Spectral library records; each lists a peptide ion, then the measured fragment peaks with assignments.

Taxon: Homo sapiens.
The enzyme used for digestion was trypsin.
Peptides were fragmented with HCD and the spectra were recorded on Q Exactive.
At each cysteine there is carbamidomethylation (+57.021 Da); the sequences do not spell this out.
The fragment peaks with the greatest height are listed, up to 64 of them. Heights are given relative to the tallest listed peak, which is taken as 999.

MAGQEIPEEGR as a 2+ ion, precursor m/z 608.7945
84.046	290	Imm-E-H2O
84.082	271	?
86.098	481	Imm-L/I
101.072	215	Imm-Q
102.056	267	Imm-E
104.054	206	Imm-M
110.073	233	?
112.089	78	Imm-R-NH3
120.082	153	?
127.087	76	?
129.069	193	?
129.104	520	?
130.069	71	?
136.077	154	?
141.068	63	?
147.115	128	?
155.084	65	?
159.077	64	?
173.094	113	?
175.092	228	a2
175.122	249	y1
186.090	127	?
187.147	103	?
195.081	65	?
201.089	238	?
203.087	223	b2
212.106	79	?
213.091	79	?
232.145	104	y2
240.098	174	?
241.084	78	?
257.124	63	?
258.104	77	?
272.122	87	?
277.136	86	?
287.157	67	?
298.104	67	?
315.131	132	internal-GQE
345.220	153	?
361.189	77	y3
386.165	64	?
401.170	99	?
408.255	108	?
493.755	67	?
508.296	220	?
517.211	71	b5
560.348	81	?
587.286	999	y5
591.282	96	?
599.332	113	?
599.805	116	?
600.338	151	?
628.357	69	?
659.378	75	?
659.836	63	?
689.411	84	?
699.400	116	?
700.377	275	y6
761.394	87	?
798.481	69	?
829.418	260	y7
916.490	65	?
1014.498	183	y9
1085.535	71	y10
Chance of being right: 99%

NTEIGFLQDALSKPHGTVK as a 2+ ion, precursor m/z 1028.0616
175.121	91	?
198.090	145	b2-H2O
199.073	85	b2-NH3
213.146	87	?
216.100	999	b2
327.139	201	b3-H2O
345.144	541	b3
404.256	243	y4
458.232	181	b4
498.224	94	b5-NH3
515.255	178	b5
541.316	89	y5
620.355	123	y6-H2O
634.328	103	a6
638.370	991	y6
644.308	186	b6-H2O
645.301	164	b6-NH3
662.328	198	b6
757.402	101	b7-H2O
758.379	97	b7-NH3
766.467	208	y7
767.458	82	?
770.930	85	y14++
771.446	81	?
775.408	147	b7
799.460	250	y15++
853.497	394	y8
854.489	157	?
855.985	254	y16++
856.486	304	y16++ M+1
903.437	91	?
920.503	188	y17++
920.990	133	?
966.589	260	y9
967.546	112	?
971.509	120	?
984.452	90	?
1010.511	164	?
1011.478	185	?
1019.036	271	prec-H2O++
1019.529	573	prec-NH3++
1037.620	484	y10
1038.602	201	?
1134.616	94	?
1152.653	528	y11
1153.635	319	?
1154.618	111	?
1202.603	94	b11
1262.677	85	y12-H2O
1263.690	250	y12-NH3
1264.649	159	?
1280.713	505	y12
1281.688	398	?
1282.664	105	?
1393.811	597	y13
1394.739	380	?
1395.775	115	?
1448.702	135	?
1449.691	244	?
1450.668	156	?
1451.743	82	?
1540.824	177	?
1597.851	815	?
1710.926	178	?
Chance of being right: 99%